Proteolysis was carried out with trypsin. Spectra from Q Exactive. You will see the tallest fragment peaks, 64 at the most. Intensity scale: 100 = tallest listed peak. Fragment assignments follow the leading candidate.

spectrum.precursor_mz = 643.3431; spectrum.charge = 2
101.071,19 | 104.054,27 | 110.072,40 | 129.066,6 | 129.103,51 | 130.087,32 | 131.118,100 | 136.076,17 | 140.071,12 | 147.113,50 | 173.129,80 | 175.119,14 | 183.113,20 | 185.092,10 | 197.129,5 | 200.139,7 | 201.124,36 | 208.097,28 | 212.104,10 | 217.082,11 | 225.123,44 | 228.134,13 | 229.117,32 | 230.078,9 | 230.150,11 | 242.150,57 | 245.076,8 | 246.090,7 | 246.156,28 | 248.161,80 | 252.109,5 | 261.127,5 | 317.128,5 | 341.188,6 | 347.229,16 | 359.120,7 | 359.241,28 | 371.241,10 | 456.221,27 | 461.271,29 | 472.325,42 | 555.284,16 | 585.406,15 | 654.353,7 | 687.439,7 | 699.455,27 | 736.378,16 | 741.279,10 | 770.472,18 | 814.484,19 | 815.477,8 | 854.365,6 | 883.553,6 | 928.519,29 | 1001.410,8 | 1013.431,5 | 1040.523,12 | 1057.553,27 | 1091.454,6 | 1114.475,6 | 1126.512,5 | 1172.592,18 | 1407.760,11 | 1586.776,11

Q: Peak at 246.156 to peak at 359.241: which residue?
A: Subtraction gives 113.085, which matches the residue mass of leucine or isoleucine (L/I) (113.084).

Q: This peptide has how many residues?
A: 11 residues in total.

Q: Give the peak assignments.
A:
175.12 y(1)
246.16 y(2)
359.24 y(3)
472.33 y(4)
585.41 y(5)
699.46 y(6)
814.48 y(7)
928.52 y(8)
1057.55 y(9)
1172.59 y(10)
229.12 b(2)
1040.52 b(9)
201.12 a(2)
359.12 int. DEN

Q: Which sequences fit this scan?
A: LDENDNILIAR (confidence 0.99)

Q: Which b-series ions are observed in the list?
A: b2 and b9.

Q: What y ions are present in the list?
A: y1, y2, y3, y4, y5, y6, y7, y8, y9 and y10.

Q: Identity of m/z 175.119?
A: The ion y(1) accounts for m/z 175.119: the last residue (R), charge 1+.